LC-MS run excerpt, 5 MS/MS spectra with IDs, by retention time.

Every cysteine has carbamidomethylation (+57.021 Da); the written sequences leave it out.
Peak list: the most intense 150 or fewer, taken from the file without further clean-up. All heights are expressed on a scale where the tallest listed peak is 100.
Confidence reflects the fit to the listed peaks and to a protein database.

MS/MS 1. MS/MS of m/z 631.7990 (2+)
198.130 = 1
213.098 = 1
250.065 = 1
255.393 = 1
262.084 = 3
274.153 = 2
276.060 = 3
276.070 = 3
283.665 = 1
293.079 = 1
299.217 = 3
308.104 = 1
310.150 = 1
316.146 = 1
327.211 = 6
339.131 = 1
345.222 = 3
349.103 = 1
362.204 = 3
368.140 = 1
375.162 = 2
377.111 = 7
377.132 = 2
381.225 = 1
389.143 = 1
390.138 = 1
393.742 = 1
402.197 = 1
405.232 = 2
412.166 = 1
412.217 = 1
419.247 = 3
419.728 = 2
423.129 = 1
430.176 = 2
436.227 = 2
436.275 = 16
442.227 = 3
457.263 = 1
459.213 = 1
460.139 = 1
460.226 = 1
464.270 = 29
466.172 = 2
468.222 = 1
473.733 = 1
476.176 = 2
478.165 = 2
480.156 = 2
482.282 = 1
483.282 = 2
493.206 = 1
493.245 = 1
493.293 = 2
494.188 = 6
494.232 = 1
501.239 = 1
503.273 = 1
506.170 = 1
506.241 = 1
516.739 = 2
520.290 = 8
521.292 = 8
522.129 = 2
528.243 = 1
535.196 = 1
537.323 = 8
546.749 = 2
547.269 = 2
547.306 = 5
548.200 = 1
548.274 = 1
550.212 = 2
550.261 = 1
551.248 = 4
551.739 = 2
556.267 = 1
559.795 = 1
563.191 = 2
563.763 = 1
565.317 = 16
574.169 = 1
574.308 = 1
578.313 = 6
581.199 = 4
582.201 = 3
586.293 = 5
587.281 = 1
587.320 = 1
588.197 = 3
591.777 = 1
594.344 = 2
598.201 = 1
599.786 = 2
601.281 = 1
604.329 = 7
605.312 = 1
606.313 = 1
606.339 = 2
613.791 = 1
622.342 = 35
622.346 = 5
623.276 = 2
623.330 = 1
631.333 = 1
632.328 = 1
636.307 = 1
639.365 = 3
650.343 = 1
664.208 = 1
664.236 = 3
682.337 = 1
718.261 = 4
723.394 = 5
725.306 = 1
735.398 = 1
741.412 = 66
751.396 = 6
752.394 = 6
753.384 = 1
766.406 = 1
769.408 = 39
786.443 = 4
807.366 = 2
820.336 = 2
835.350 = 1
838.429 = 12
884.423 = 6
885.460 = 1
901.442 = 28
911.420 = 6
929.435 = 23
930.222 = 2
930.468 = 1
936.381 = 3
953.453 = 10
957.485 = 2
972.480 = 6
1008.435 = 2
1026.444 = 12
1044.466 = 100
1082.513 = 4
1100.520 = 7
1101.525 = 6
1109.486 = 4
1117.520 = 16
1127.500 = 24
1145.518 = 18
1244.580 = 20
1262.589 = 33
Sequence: RVAHTGFCDTV (very strong)
Matched intensity: 65%
Annotated peaks:
- b5-H2O++, 274.153
- a3, 299.217
- int FC, 308.104
- int AHT, 310.150
- y3-H2O, 316.146
- b3, 327.211
- int CDT, 377.111
- int FCD, 423.129
- a4, 436.275
- b4, 464.270
- int TGFC, 466.172
- y4-H2O, 476.176
- int GFCD, 480.156
- y4, 494.188
- a5, 537.323
- b5-H2O, 547.306
- b5, 565.317
- a6, 594.344
- b6-H2O, 604.329
- b6-NH3, 605.312
- b6, 622.342
- parent-NH3++, 623.276
- a7, 741.412
- b7-H2O, 751.396
- b7, 769.408
- a8, 901.442
- b8-H2O, 911.420
- b8, 929.435
- y8, 936.381
- b9-H2O, 1026.444
- b9, 1044.466
- a10, 1117.520
- b10-H2O, 1127.500
- b10, 1145.518
- parent, 1262.589

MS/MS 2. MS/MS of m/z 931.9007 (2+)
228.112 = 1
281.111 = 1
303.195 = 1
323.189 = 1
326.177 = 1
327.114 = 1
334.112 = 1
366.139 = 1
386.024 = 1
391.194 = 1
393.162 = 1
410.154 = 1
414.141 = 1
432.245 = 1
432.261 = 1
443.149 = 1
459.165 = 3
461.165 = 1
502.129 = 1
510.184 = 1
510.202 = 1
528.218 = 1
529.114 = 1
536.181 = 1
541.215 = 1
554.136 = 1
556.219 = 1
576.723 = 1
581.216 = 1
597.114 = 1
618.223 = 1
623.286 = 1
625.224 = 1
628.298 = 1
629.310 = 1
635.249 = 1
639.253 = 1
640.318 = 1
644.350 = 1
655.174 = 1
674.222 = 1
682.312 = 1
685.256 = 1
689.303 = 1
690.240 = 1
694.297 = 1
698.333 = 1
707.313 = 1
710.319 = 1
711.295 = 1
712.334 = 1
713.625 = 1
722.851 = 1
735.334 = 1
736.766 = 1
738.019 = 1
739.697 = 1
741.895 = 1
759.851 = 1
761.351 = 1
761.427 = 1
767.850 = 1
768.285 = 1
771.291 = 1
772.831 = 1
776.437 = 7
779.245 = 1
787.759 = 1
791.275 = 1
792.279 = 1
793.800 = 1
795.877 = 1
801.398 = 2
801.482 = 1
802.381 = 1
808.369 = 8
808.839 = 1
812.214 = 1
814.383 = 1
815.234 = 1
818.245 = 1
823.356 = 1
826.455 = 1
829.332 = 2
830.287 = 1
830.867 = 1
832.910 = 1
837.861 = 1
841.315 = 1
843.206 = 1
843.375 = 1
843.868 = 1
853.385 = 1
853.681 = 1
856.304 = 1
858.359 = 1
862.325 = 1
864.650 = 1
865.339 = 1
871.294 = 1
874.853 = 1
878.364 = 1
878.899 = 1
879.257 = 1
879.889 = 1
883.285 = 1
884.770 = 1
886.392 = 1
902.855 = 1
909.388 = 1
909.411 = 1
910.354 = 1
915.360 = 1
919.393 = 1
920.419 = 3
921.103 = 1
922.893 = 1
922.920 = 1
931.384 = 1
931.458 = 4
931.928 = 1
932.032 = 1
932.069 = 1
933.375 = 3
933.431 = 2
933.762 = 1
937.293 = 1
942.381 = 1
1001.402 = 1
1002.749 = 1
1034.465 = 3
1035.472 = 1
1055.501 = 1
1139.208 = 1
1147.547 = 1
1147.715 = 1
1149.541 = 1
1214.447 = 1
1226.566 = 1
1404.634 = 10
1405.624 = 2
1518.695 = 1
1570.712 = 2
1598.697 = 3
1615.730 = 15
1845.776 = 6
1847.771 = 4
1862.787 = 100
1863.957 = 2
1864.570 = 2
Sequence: CSPNPCLNGGVCDEKR (strong)
Matched intensity: 59%
Annotated peaks:
- b3-H2O, 327.114
- b4, 459.165
- b5, 556.219
- y5-H2O, 689.303
- y5, 707.313
- y14++, 808.369
- b7, 829.332
- y15-NH3++, 843.375
- y8, 920.419
- parent-H2O++, 922.893
- y9, 1034.465
- y9 13C, 1035.472
- y10, 1147.547
- y12, 1404.634
- y14-NH3, 1598.697
- y14, 1615.730
- parent, 1862.787

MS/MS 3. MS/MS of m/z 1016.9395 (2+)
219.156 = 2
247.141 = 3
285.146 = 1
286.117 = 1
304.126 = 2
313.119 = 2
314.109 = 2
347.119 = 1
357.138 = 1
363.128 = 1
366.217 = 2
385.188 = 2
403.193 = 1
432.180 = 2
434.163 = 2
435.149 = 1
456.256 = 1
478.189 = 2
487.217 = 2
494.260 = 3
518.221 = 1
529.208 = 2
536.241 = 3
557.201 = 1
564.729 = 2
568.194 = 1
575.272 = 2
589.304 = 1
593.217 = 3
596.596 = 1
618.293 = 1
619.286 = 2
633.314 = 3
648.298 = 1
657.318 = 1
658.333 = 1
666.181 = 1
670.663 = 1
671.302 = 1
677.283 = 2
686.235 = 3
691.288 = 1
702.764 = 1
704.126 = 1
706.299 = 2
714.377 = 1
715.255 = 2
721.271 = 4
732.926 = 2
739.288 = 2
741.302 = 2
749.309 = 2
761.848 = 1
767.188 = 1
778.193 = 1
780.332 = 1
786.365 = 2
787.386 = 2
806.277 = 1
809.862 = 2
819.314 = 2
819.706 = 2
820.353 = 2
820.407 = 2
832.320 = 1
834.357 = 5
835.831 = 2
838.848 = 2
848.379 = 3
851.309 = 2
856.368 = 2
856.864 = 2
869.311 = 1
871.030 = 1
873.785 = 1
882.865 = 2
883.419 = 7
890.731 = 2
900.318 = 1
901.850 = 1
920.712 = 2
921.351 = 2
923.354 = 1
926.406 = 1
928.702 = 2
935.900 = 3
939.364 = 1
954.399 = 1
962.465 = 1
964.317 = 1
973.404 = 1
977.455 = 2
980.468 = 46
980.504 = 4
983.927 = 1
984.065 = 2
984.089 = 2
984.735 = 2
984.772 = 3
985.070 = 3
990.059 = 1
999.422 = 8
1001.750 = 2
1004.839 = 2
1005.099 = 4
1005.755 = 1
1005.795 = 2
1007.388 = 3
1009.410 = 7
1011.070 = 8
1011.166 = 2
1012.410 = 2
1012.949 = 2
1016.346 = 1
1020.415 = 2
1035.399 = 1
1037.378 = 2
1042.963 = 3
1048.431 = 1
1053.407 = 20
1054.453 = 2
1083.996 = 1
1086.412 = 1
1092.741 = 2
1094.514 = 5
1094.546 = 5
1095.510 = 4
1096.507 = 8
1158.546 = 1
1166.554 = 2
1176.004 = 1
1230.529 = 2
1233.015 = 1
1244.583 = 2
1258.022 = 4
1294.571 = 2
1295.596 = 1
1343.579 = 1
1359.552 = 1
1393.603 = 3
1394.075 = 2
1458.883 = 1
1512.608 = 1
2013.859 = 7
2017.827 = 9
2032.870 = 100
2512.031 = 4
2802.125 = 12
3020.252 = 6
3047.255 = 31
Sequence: FSSSNSEEANPPEYEAFK (strong)
Matched intensity: 41%
Annotated peaks:
- b3-H2O, 304.126
- int PPEY, 487.217
- y4, 494.260
- b6-NH3, 593.217
- y5, 657.318
- b7-H2O, 721.271
- b7, 739.288
- y6, 786.365
- b8-NH3, 851.309
- y15++, 856.368
- y15++ 13C, 856.864
- y7, 883.419
- b9-H2O, 921.351
- b9, 939.364
- y8-H2O, 962.465
- y8, 980.468
- b10-H2O, 1035.399
- b10, 1053.407
- y9, 1094.514
- y9 13C, 1095.510
- parent, 2032.870

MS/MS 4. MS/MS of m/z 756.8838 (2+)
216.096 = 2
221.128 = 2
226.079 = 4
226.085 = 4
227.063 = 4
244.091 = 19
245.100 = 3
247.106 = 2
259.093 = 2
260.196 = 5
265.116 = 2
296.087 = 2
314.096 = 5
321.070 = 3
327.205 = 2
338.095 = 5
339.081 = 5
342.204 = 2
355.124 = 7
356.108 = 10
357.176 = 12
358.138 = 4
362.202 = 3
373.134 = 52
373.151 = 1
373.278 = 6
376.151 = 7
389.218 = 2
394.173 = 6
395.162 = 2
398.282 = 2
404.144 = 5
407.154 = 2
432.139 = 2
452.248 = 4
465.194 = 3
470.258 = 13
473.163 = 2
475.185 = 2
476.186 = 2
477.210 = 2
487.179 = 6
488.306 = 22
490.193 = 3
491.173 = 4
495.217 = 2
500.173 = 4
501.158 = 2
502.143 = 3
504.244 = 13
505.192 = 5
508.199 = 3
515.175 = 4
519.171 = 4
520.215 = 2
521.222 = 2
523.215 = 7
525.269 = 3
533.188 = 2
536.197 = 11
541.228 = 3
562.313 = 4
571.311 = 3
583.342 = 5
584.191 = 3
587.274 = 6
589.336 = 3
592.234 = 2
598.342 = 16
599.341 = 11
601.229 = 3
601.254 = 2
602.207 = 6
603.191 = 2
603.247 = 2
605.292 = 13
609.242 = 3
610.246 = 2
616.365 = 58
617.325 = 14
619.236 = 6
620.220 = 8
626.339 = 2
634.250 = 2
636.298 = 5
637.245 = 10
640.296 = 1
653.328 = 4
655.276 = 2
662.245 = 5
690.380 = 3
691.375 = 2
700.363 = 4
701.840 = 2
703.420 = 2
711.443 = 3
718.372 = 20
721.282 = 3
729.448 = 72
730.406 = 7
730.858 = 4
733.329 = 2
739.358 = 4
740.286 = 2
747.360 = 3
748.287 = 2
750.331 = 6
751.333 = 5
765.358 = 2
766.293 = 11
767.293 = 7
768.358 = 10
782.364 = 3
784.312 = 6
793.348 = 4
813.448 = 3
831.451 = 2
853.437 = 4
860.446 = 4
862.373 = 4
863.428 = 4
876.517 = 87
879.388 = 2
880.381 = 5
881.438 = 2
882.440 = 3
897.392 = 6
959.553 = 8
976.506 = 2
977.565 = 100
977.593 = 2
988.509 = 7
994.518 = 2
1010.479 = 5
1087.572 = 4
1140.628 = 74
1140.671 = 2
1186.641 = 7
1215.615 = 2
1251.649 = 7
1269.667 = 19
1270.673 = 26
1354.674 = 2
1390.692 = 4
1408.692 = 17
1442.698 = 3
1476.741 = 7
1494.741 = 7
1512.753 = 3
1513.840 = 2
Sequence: NEEYTFIQDLIK (very strong)
Matched intensity: 60%
Annotated peaks:
- a2, 216.096
- b2-H2O, 226.079
- b2-NH3, 227.063
- b2, 244.091
- int YT-H2O, 247.106
- int EE, 259.093
- y2, 260.196
- int YT, 265.116
- int DLI, 342.204
- b3-H2O, 355.124
- b3-NH3, 356.108
- int IQD, 357.176
- b3, 373.134
- y3, 373.278
- int FIQ, 389.218
- int IQDL, 470.258
- y4, 488.306
- int FIQD, 504.244
- a4, 508.199
- b4-NH3, 519.171
- int YTFI, 525.269
- b4, 536.197
- int EYTF, 541.228
- y5, 616.365
- b5-H2O, 619.236
- b5-NH3, 620.220
- b5, 637.245
- y6-H2O, 711.443
- y6, 729.448
- b6, 784.312
- y7, 876.517
- b7-H2O, 879.388
- b7, 897.392
- y8-H2O, 959.553
- y8, 977.565
- y9, 1140.628
- y10-H2O, 1251.649
- y10, 1269.667
- y10 13C, 1270.673
- parent, 1512.753

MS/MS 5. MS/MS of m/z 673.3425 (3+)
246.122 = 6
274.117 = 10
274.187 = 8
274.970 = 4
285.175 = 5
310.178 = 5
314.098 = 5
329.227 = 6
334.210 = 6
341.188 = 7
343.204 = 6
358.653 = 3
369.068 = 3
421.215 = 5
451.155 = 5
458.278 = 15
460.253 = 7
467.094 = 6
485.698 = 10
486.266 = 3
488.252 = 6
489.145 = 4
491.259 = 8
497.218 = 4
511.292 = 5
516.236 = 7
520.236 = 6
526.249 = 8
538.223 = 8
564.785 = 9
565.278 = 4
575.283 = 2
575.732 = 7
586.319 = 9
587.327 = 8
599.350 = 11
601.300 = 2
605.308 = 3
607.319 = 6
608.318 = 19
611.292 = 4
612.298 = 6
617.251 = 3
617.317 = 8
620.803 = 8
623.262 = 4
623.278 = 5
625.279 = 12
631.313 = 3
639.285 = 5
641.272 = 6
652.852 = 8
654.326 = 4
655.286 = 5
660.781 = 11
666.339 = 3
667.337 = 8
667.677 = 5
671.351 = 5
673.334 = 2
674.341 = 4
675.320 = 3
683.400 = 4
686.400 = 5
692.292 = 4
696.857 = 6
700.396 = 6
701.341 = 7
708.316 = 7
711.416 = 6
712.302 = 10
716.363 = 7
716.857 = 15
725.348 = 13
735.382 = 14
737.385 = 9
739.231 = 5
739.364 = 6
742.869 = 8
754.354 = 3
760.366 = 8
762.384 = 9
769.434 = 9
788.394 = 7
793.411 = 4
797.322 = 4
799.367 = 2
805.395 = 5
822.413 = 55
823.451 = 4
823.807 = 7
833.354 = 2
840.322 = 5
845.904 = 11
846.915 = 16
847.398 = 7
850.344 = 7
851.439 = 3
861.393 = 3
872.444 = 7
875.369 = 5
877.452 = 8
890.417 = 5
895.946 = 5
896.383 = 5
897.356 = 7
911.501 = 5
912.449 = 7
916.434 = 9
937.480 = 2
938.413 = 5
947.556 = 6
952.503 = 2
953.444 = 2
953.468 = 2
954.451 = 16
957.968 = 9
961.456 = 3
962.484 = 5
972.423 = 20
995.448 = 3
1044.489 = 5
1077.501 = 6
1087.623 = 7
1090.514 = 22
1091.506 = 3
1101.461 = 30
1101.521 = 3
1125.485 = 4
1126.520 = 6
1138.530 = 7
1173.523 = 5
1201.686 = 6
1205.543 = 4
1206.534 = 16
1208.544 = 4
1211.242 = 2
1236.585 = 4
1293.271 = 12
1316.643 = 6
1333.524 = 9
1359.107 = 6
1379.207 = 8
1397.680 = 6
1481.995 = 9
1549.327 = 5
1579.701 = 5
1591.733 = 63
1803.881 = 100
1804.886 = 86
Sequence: LTLVCLIDHMSGAFADVR (very strong)
Matched intensity: 32%
Annotated peaks:
- y2, 274.187
- y4, 460.253
- int IDHM, 497.218
- y5, 607.319
- parent-H2O+++, 667.337
- b6, 700.396
- y13++, 716.363
- y7, 735.382
- y8-NH3, 805.395
- y8, 822.413
- y15++, 845.904
- y9, 953.444
- y10, 1090.514
- y11, 1205.543
- y14, 1591.733
- y16, 1803.881
- y16 13C, 1804.886

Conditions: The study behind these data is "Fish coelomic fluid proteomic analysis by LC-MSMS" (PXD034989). The digest was prepared with trypsin. Analysis was carried out on timsTOF Pro.